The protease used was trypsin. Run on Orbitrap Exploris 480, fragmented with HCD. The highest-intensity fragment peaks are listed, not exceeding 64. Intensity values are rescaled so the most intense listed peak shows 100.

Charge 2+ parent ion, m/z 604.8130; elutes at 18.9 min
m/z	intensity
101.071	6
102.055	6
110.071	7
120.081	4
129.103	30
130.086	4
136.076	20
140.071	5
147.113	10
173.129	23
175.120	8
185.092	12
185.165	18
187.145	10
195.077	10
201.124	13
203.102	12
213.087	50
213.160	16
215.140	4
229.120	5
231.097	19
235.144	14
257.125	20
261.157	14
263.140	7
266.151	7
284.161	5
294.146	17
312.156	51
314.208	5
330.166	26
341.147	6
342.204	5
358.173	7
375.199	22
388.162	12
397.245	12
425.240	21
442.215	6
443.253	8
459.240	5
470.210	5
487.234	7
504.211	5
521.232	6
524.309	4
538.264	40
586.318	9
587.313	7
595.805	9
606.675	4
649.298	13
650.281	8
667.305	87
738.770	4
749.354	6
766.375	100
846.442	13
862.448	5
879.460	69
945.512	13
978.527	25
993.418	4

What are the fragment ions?
102.06	a1
129.10	y1-H2O
130.09	y1-NH3
136.08	Y immonium
147.11	y1
173.13	int. TV-CO
185.17	int. VL-CO
201.12	int. TV
203.10	a2
213.09	b2-H2O
213.16	int. VL
229.12	int. VE
231.10	b2
261.16	y2
312.16	b3-H2O
314.21	int. TVL
330.17	b3
342.20	int. LVE
358.17	y3-NH3
375.20	y3
425.24	b4-H2O
443.25	b4
521.23	y4-NH3
524.31	b5-H2O
538.26	y4
595.81	precursor-H2O++
649.30	y5-H2O
650.28	y5-NH3
667.31	y5
749.35	y6-NH3
766.38	y6
879.46	y7
978.53	y8

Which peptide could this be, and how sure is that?
ETVLVEYNNK
ID confidence: 99%